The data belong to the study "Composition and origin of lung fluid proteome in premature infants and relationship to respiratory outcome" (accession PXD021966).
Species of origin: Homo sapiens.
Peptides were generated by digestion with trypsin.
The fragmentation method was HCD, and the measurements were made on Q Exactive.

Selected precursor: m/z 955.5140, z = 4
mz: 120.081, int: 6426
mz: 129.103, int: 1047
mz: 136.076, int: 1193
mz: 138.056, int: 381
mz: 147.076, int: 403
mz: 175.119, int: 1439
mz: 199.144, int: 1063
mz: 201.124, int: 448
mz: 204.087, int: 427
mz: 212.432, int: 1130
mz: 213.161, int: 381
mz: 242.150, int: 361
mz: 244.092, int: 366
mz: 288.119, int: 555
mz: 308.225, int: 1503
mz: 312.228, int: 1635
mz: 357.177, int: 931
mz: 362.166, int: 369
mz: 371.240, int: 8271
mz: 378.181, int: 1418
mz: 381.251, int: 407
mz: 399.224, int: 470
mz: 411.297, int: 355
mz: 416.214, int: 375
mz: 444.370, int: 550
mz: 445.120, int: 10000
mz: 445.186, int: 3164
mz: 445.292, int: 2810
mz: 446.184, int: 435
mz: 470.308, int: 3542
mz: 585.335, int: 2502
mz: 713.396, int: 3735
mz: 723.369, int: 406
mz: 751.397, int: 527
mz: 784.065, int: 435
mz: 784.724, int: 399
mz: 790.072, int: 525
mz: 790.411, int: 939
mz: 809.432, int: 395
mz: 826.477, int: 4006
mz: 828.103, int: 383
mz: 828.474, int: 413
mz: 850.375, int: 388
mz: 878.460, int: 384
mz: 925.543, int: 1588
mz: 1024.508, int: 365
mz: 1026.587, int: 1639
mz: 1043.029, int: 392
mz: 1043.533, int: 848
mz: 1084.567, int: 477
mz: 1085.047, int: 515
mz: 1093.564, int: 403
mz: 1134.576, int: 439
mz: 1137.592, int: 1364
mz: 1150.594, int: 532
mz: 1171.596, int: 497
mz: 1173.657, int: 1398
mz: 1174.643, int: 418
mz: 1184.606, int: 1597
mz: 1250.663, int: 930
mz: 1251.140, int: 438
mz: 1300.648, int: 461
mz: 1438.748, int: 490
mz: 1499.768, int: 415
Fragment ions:
y1 +R 175.119
y3 +PV 371.240
y4 +V 470.308
y5 +D 585.335
y6 +Q 713.396
y7 +L 826.477
y8 +V 925.543
y9 +T 1026.587
y10 +F 1173.657
b2 +[Carbamidomethyl]-TE 288.119
b9 1024.508
b10 +I 1137.592
b11 +Y 1300.648
b15(2+) 878.460
b18(2+) +SNQ 1043.029
b19(2+) +T 1093.564
b19-H2O(2+) 1084.567
b19-NH3(2+) 1085.047
b21-H2O(2+) 1184.606
b25-H2O(2+) 1438.748
LS internal 201.124
VL internal 213.161
LQ internal 242.150
QD internal 244.092
LQD internal 357.177
Imm-F 120.081
Imm-Y 136.076
b18(2+) 13C 1043.533
Top hit: [Carbamidomethyl]-TEVSSNHVLIYLDKVSNQTLSLFFTVLQDVPVR - 45%; alternatively TE[Carbamidomethyl]VSSNHVLIYLDKVSNQTLSLFFTVLQDVPVR - 20%; alternatively something unlisted - 35%